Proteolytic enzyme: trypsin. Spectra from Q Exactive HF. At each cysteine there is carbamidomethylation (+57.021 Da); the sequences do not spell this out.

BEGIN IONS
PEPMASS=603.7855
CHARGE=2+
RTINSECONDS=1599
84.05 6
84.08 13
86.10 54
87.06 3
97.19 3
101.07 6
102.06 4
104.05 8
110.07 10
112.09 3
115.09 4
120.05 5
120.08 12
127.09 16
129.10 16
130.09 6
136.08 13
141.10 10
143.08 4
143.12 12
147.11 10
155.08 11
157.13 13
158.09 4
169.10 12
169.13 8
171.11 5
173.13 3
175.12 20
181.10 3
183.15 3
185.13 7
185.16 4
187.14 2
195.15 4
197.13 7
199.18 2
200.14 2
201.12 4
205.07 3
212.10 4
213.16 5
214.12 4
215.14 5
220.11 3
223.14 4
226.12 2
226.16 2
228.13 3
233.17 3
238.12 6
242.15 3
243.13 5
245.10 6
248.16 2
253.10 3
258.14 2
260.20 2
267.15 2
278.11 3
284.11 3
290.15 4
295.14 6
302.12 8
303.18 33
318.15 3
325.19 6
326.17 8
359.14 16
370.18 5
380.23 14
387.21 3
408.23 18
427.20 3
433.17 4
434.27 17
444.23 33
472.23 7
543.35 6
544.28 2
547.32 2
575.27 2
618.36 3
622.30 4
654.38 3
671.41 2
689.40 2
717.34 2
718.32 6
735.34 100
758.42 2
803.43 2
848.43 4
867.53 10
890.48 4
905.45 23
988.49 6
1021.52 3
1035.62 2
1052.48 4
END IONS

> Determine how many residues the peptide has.
It contains 12 residues.

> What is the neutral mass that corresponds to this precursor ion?
Evaluating 2 × (m/z − 1.00728) gives 1205.556 Da.

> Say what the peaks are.
L/I immonium 86.10, M immonium 104.05, R-NH3 immonium 112.09, F immonium 120.08, a2 127.09, internal GI-CO 143.12, b2 155.08, y1-NH3 158.09, internal GI 171.11, y1 175.12, internal M[+15.9949]G 205.07, b3-CH4SO 238.12, internal PM[+15.9949] 245.10, b3-H2O 284.11, b4-CH4SO 295.14, b3 302.12, y3 303.18, internal M[+15.9949]GI 318.15, b4 359.14, b5-CH4SO 408.23, internal P[+15.9949]GFD 433.17, a5 444.23, b5 472.23, y11++ 575.27, y6 622.30, y7-H2O 717.34, y7-NH3 718.32, y7 735.34, y8 848.43, y9 905.45, y10-CH4SO 988.49, y10 1052.48

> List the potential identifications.
GPM[+15.9949]GIP[+15.9949]GFDGAR
Match confidence: highly likely
Next best: none

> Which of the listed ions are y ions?
y1, y3, y6, y7, y8, y9, y10 and y11.

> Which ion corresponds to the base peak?
The peak at m/z 735.34 is assigned to y7, which represents the last 7 residues (PGFDGAR), charge 1+.

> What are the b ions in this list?
b2, b3, b4 and b5.